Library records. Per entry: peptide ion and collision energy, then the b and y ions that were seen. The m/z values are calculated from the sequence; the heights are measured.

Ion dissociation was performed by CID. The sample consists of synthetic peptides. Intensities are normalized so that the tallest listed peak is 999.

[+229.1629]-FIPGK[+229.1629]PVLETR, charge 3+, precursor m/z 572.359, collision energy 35
1) 175.12=30 y1
2) 276.17=430 y2
3) 377.24=120 b1
4) 490.32=200 b2
5) 501.33=220 b5++
6) 518.29=20 y4
7) 536.34=10 y7++
8) 564.85=10 y8++
9) 599.39=120 b7++
10) 613.38=350 y9++
11) 655.93=160 b8++
12) 669.92=140 y10++
13) 714.41=500 y6
14) 720.45=999 b9++
15) 770.98=130 b10++
16) 1001.65=10 b5
17) 1071.67=10 y7
18) 1225.75=10 y9

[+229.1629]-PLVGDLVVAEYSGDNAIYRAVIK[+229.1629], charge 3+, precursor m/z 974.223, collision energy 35
1) 376.28=413 y1
2) 440.31=138 b2
3) 489.36=172 y2
4) 539.38=172 b3
5) 546.36=34 y7++
6) 581.88=69 y8++
7) 588.43=103 y3
8) 596.40=69 b4
9) 638.90=999 y9++
10) 659.47=138 y4
11) 711.42=482 b5
12) 724.92=103 y11++
13) 768.44=207 y12++
14) 815.57=207 y5
15) 824.51=207 b6
16) 849.97=413 y13++
17) 914.49=276 y14++
18) 923.58=517 b7
19) 950.01=517 y15++
20) 978.63=34 y6
21) 999.55=310 y16++
22) 1022.64=207 b8
23) 1049.08=207 y17++
24) 1091.71=138 y7
25) 1093.68=138 b9
26) 1105.62=827 y18++
27) 1131.60=138 b19++
28) 1162.75=103 y8
29) 1167.12=69 b20++
30) 1191.65=586 y20++
31) 1216.65=379 b21++
32) 1222.72=241 b10
33) 1241.18=448 y21++
34) 1273.20=310 b22++
35) 1276.79=103 y9
36) 1297.72=172 y22++
37) 1385.79=103 b11
38) 1391.82=34 y10
39) 1448.84=34 y11
40) 1472.82=69 b12
41) 1535.87=69 y12
42) 1644.87=241 b14
43) 1698.94=34 y13

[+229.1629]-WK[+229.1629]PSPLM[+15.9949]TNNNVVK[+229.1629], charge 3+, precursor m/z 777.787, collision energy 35
1) 376.28=400 y1
2) 387.26=200 b2++
3) 475.34=999 y2
4) 479.30=200 b4++
5) 574.41=400 y3
6) 584.37=400 b6++
7) 657.89=400 b7++
8) 687.88=200 y10++
9) 688.46=400 y4
10) 708.41=200 b8++
11) 802.50=300 y5
12) 822.45=200 b10++
13) 879.47=500 b11++
14) 916.54=100 y6
15) 929.01=500 b12++
16) 957.59=200 b4
17) 958.56=200 y13++
18) 978.54=400 b13++
19) 1017.59=200 y7
20) 1167.73=100 b6

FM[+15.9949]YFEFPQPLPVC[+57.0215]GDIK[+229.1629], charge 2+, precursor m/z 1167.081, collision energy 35
1) 376.28=639 y1
2) 458.17=110 b3
3) 489.36=180 y2
4) 565.83=100 y8++
5) 604.39=50 y3
6) 605.24=80 b4
7) 614.35=80 y9++
8) 661.41=60 y4
9) 678.38=70 y10++
10) 734.29=719 b5
11) 800.44=180 y12++
12) 821.44=100 y5
13) 881.35=250 b6
14) 920.51=539 y6
15) 938.50=290 y14++
16) 978.41=410 b7
17) 1017.56=430 y7
18) 1020.03=999 y15++
19) 1093.55=529 y16++
20) 1106.47=599 b8
21) 1130.64=749 y8
22) 1203.52=250 b9
23) 1227.70=120 y9
24) 1316.60=210 b10
25) 1355.76=210 y10
26) 1413.65=250 b11
27) 1452.81=80 y11
28) 1512.72=80 b12
29) 1599.88=180 y12
30) 1672.75=60 b13
31) 1728.92=100 y13
32) 1729.78=60 b14
33) 1844.80=170 b15
34) 1875.99=90 y14
35) 1957.89=240 b16

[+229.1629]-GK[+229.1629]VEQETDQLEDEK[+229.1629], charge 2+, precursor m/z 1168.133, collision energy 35
1) 376.28=130 y1
2) 505.32=529 y2
3) 615.86=10 b7++
4) 620.35=150 y3
5) 644.45=80 b2
6) 673.37=80 b8++
7) 737.40=10 b9++
8) 743.52=80 b3
9) 749.39=90 y4
10) 858.46=20 b11++
11) 862.47=80 y5
12) 872.56=340 b4
13) 915.98=140 b12++
14) 980.50=120 b13++
15) 990.53=400 y6
16) 1000.62=100 b5
17) 1025.04=70 y13++
18) 1105.56=100 y7
19) 1129.66=240 b6
20) 1206.61=140 y8
21) 1230.71=50 b7
22) 1335.65=100 y9
23) 1345.74=999 b8
24) 1463.71=50 y10
25) 1473.79=130 b9
26) 1586.88=110 b10
27) 1592.75=70 y11
28) 1691.82=50 y12
29) 1715.92=110 b11
30) 1830.95=460 b12
31) 1959.99=140 b13

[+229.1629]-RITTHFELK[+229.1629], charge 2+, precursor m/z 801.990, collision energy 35
1) 376.28=729 y1
2) 386.27=230 b1
3) 419.76=20 b5++
4) 489.36=929 y2
5) 493.29=40 b6++
6) 499.36=70 b2
7) 502.29=20 y6++
8) 552.82=20 y7++
9) 557.81=160 b7++
10) 600.40=190 b3
11) 609.36=40 y8++
12) 614.36=140 b8++
13) 618.40=360 y3
14) 701.45=150 b4
15) 765.47=579 y4
16) 838.51=190 b5
17) 902.53=330 y5
18) 985.58=260 b6
19) 1003.58=230 y6
20) 1104.63=270 y7
21) 1114.62=999 b7
22) 1217.71=500 y8
23) 1227.70=370 b8

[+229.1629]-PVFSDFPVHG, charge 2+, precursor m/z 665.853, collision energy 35
1) 213.10=190 y2
2) 312.17=20 y3
3) 409.22=130 y4
4) 426.29=40 b2
5) 453.21=10 y8++
6) 556.29=609 y5
7) 573.36=60 b3
8) 628.34=859 b9++
9) 758.35=20 y7
10) 775.42=999 b5
11) 905.42=30 y8
12) 922.49=430 b6
13) 1019.54=40 b7
14) 1118.61=849 b8

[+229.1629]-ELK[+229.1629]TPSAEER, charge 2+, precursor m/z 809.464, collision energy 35
1) 304.16=591 y2
2) 359.21=269 b1
3) 433.20=43 y3
4) 472.30=150 b2
5) 504.24=107 y4
6) 514.33=21 b5++
7) 557.85=75 b6++
8) 573.82=86 y8++
9) 591.27=86 y5
10) 593.37=64 b7++
11) 630.36=849 y9++
12) 657.89=376 b8++
13) 688.33=483 y6
14) 722.41=913 b9++
15) 789.37=365 y7
16) 829.55=419 b3
17) 930.60=398 b4
18) 1027.66=97 b5
19) 1114.69=11 b6
20) 1146.63=279 y8
21) 1185.72=140 b7
22) 1259.72=236 y9
23) 1314.77=999 b8
24) 1443.81=849 b9

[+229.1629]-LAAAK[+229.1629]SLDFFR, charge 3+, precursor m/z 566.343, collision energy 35
1) 175.12=20 y1
2) 343.25=40 b1
3) 414.29=20 b2
4) 457.32=50 b5++
5) 469.26=370 y3
6) 485.33=20 b3
7) 500.83=40 b6++
8) 556.37=20 b4
9) 606.85=20 y8++
10) 614.89=999 b8++
11) 642.37=40 y9++
12) 677.89=130 y10++
13) 688.42=100 b9++
14) 761.96=90 b10++
15) 784.40=20 y6

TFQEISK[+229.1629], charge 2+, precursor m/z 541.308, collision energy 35
1) 249.12=40 b2
2) 376.28=460 y1
3) 377.18=130 b3
4) 417.25=460 y5++
5) 463.31=999 y2
6) 490.78=30 y6++
7) 506.22=230 b4
8) 576.39=220 y3
9) 619.31=539 b5
10) 705.43=210 y4
11) 706.34=240 b6
12) 833.49=80 y5

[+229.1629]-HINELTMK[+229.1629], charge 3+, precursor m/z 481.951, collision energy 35
1) 254.16=27 y2++
2) 297.68=162 b3++
3) 304.69=135 y3++
4) 361.23=81 y4++
5) 362.20=999 b4++
6) 367.23=108 b1
7) 376.28=702 y1
8) 418.75=972 b5++
9) 469.27=783 b6++
10) 507.32=837 y2
11) 534.79=81 b7++
12) 594.36=81 b3
13) 608.36=972 y3
14) 721.45=54 y4
15) 723.40=189 b4
16) 836.48=108 b5

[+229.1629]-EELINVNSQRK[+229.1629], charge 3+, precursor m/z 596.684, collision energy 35
1) 188.64=20 y1++
2) 330.72=40 y3++
3) 359.21=140 b1
4) 374.24=40 y4++
5) 376.28=260 y1
6) 431.26=40 y5++
7) 480.79=80 y6++
8) 488.26=360 b2
9) 537.81=120 y7++
10) 601.34=220 b3
11) 650.90=400 y9++
12) 706.89=180 b10++
13) 714.42=280 b4
14) 715.42=999 y10++
15) 747.47=20 y4
16) 828.47=400 b5
17) 861.51=40 y5
18) 927.53=140 b6
19) 960.58=40 y6
20) 1041.58=60 b7
21) 1074.62=40 y7

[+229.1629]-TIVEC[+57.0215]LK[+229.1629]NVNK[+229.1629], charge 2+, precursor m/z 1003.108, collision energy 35
1) 331.22=176 b1
2) 376.28=758 y1
3) 444.30=648 b2
4) 490.32=680 y2
5) 530.85=77 y5++
6) 543.37=538 b3
7) 587.39=22 y6++
8) 589.39=252 y3
9) 651.90=110 b7++
10) 667.40=626 y7++
11) 672.41=758 b4
12) 703.43=834 y4
13) 708.92=274 b8++
14) 731.93=351 y8++
15) 758.45=230 b9++
16) 781.46=165 y9++
17) 815.47=505 b10++
18) 832.44=406 b5
19) 838.00=516 y10++
20) 945.53=384 b6
21) 1060.69=571 y5
22) 1173.77=351 y6
23) 1302.79=911 b7
24) 1333.80=999 y7
25) 1416.83=538 b8
26) 1462.85=966 y8
27) 1515.90=604 b9
28) 1561.91=560 y9
29) 1629.94=790 b10
30) 1675.00=285 y10

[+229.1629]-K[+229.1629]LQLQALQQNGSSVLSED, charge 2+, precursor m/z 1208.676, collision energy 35
1) 463.20=11 y4
2) 562.27=11 y5
3) 587.43=200 b1
4) 649.30=22 y6
5) 700.51=144 b2
6) 736.34=33 y7
7) 755.48=211 b9++
8) 793.36=22 y8
9) 812.50=266 b10++
10) 828.57=289 b3
11) 841.01=200 b11++
12) 884.53=266 b12++
13) 907.40=55 y9
14) 928.04=433 b13++
15) 941.65=244 b4
16) 977.58=355 b14++
17) 1034.12=999 b15++
18) 1035.46=111 y10
19) 1069.71=555 b5
20) 1077.64=322 b16++
21) 1140.75=488 b6
22) 1142.16=477 b17++
23) 1163.52=78 y11
24) 1253.83=644 b7
25) 1276.60=33 y12
26) 1347.64=22 y13
27) 1381.89=511 b8
28) 1475.70=22 y14
29) 1509.95=300 b9
30) 1588.78=22 y15
31) 1623.99=178 b10
32) 1681.02=44 b11
33) 1768.05=55 b12
34) 1829.92=22 y17
35) 1855.08=22 b13
36) 1954.15=22 b14